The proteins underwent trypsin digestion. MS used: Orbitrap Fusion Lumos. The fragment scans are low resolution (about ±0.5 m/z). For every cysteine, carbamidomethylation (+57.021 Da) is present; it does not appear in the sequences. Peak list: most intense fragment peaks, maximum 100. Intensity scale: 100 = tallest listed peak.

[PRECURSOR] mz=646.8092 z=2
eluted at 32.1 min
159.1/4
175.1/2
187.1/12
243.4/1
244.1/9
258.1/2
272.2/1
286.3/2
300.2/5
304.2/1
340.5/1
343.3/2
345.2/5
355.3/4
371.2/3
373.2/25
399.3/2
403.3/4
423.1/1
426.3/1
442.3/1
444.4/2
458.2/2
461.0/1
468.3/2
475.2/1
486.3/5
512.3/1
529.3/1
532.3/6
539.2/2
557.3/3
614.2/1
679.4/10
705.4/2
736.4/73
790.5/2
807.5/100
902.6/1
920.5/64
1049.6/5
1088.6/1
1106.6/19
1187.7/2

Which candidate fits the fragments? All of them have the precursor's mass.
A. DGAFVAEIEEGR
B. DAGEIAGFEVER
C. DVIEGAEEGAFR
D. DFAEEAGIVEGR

Select B (DAGEIAGFEVER).

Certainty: 99%
Fragment assignments:
807.5,y7
736.4,y6
920.5,y8
373.2,b4
1106.6,y10
187.1,b2
679.4,y5
244.1,b3
532.3,y4
345.2,a4
1049.6,y9
486.3,b5
403.3,y3
355.3,b4-H2O
159.1,a2
557.3,b6
175.1,y1
539.2,b6-H2O
468.3,b5-H2O
458.2,a5
790.5,y7-NH3
1088.6,y10-H2O
304.2,y2